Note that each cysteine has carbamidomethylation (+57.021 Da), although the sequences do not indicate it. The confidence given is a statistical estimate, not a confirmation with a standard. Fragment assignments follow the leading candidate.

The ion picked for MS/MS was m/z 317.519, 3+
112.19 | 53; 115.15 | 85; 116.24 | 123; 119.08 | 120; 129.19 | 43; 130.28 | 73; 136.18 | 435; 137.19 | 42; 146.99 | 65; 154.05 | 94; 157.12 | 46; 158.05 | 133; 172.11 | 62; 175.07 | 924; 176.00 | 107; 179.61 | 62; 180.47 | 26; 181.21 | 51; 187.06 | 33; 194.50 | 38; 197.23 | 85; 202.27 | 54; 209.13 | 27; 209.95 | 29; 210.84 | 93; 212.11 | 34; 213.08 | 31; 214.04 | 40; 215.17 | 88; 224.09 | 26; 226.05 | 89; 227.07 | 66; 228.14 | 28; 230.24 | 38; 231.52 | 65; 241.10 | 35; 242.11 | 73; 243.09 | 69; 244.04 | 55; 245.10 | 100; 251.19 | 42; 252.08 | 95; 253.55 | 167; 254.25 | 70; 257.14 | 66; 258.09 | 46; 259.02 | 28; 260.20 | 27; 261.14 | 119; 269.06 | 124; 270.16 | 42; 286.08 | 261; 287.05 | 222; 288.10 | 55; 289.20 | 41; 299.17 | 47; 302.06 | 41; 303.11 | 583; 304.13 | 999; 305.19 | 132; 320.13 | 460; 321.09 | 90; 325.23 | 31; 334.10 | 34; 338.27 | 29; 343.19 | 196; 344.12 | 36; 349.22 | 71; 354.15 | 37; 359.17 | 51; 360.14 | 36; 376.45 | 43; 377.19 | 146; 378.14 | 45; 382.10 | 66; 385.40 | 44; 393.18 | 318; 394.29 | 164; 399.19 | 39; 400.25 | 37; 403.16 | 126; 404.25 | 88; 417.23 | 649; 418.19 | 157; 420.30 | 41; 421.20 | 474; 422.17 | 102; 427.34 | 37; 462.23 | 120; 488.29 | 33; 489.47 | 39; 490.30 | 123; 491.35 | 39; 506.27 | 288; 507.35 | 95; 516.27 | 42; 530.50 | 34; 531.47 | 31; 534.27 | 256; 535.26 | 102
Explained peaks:
304.13: y2
175.07: y1
417.23: y3
303.11: b2-NH3
421.20: b3
320.13: b2
136.18: imm Y
393.18: a3
286.08: y2-H2O
534.27: b4
418.19: y3+i
158.05: y1-NH3
403.16: b3-H2O
535.26: b4+i
422.17: b3+i
Interpretation: YRTLIER 0.99
PTMs: none; Share of listed intensity explained: 51%; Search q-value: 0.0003; Protein match: Small ribosomal subunit protein uS15 (rpsO, A9W8P9); Organism: Methylorubrum extorquens; Observed mass: 949.535 Da; Residues the ladder does not order: Y1-R2

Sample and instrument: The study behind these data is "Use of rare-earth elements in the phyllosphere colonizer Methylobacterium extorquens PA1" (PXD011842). Organism of origin: Methylorubrum extorquens PA1. Sample details: strain: PA1; material: bacterial cells. The peptides come from proteins digested with trypsin. MS/MS on Orbitrap Fusion, fragmentation by HCD. Fragment masses are of low resolution, good to about 0.5 m/z.